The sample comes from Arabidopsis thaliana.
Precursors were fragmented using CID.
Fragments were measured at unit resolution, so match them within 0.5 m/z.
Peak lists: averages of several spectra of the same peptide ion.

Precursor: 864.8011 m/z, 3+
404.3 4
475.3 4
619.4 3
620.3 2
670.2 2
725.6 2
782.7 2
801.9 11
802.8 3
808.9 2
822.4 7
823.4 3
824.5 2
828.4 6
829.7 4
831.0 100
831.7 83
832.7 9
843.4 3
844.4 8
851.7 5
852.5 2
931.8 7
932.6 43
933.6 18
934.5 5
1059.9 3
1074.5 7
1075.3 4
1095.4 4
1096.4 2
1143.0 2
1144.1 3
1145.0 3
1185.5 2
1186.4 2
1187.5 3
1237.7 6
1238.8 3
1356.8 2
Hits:
* [iTRAQ8plex]-VAPNMDPPQTPSAFMK[iTRAQ8plex]PR (good)
Monoisotopic mass: 2591.3814 Da; Intensity explained: 47%; Protein's organism: Arabidopsis thaliana; Order not fixed by the main ion series: P3-D6, P7-T10, P11-R18
Annotation: 831.0 -> y12++; 932.6 -> b6+; 933.6 -> b6+ 13C; 1237.7 -> y8+; 404.3 -> b1+; 475.3 -> b2+; 1095.4 -> y17++; 1238.8 -> y8+ 13C